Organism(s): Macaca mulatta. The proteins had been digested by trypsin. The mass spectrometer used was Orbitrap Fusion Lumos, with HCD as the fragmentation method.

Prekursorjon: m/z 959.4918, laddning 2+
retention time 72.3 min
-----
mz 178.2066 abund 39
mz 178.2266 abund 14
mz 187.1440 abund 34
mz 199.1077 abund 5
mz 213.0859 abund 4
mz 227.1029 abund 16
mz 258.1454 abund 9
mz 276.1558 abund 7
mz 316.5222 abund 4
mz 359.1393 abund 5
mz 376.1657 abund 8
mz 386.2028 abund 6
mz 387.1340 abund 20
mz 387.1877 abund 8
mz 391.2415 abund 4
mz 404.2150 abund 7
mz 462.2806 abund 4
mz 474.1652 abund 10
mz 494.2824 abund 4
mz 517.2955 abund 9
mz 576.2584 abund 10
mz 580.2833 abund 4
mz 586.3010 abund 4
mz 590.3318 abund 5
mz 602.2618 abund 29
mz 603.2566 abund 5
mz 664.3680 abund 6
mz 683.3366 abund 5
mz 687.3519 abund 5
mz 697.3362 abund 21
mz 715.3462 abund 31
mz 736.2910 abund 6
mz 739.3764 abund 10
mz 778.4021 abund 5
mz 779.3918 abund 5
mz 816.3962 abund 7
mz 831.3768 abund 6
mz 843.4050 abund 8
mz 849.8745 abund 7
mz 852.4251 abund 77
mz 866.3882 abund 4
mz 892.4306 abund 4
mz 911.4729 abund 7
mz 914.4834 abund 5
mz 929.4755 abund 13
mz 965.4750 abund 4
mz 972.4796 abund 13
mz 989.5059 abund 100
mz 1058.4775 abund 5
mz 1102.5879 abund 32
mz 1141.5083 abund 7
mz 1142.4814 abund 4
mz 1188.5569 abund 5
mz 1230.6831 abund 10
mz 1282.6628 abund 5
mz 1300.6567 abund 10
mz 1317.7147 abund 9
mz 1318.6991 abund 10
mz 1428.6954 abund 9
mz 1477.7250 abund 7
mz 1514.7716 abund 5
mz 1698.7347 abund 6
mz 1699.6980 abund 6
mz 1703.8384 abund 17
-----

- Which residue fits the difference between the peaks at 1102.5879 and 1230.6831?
  Taking the difference yields 128.0952, in agreement with lysine (K), residue mass 128.0950.

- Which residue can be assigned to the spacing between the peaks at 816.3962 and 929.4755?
  A difference of 113.0793 is observed; it matches leucine or isoleucine (L/I), residue mass 113.0841.

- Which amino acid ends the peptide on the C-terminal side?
  Lysine, K.

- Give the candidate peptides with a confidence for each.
  TLPEC(cam)SKLPNNFLQEK (secure, 99%)

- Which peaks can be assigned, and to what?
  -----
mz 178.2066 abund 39 none
mz 178.2266 abund 14 none
mz 187.1440 abund 34 a2
mz 199.1077 abund 5 PE-CO internal
mz 213.0859 abund 4 none
mz 227.1029 abund 16 PE internal
mz 258.1454 abund 9 y2-H2O
mz 276.1558 abund 7 y2
mz 316.5222 abund 4 none
mz 359.1393 abund 5 none
mz 376.1657 abund 8 C(cam)SK internal
mz 386.2028 abund 6 y3-H2O
mz 387.1340 abund 20 PEC(cam) internal
mz 387.1877 abund 8 y3-NH3
mz 391.2415 abund 4 none
mz 404.2150 abund 7 y3
mz 462.2806 abund 4 none
mz 474.1652 abund 10 PEC(cam)S internal
mz 494.2824 abund 4 none
mz 517.2955 abund 9 y4
mz 576.2584 abund 10 none
mz 580.2833 abund 4 none
mz 586.3010 abund 4 PNNFL internal
mz 590.3318 abund 5 none
mz 602.2618 abund 29 PEC(cam)SK internal
mz 603.2566 abund 5 none
mz 664.3680 abund 6 y5
mz 683.3366 abund 5 none
mz 687.3519 abund 5 none
mz 697.3362 abund 21 none
mz 715.3462 abund 31 PEC(cam)SKL internal
mz 736.2910 abund 6 none
mz 739.3764 abund 10 y12^2
mz 778.4021 abund 5 y6
mz 779.3918 abund 5 none
mz 816.3962 abund 7 b7
mz 831.3768 abund 6 none
mz 843.4050 abund 8 none
mz 849.8745 abund 7 none
mz 852.4251 abund 77 y14^2
mz 866.3882 abund 4 none
mz 892.4306 abund 4 none
mz 911.4729 abund 7 b8-H2O
mz 914.4834 abund 5 none
mz 929.4755 abund 13 b8
mz 965.4750 abund 4 none
mz 972.4796 abund 13 y8-NH3
mz 989.5059 abund 100 y8
mz 1058.4775 abund 5 none
mz 1102.5879 abund 32 y9
mz 1141.5083 abund 7 none
mz 1142.4814 abund 4 none
mz 1188.5569 abund 5 none
mz 1230.6831 abund 10 y10
mz 1282.6628 abund 5 none
mz 1300.6567 abund 10 none
mz 1317.7147 abund 9 y11
mz 1318.6991 abund 10 none
mz 1428.6954 abund 9 none
mz 1477.7250 abund 7 none
mz 1514.7716 abund 5 b13
mz 1698.7347 abund 6 none
mz 1699.6980 abund 6 none
mz 1703.8384 abund 17 y14
-----

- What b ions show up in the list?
  b7, b8 and b13.

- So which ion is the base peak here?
  The m/z 989.5059 peak is y8, meaning the last 8 residues (PNNFLQEK), charge 1+.

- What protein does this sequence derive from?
  Afamin (AFM, A0A5F7ZHW4), residues 82 to 97; number of other genes with the same peptide: 1.

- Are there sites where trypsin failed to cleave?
  1: after K7.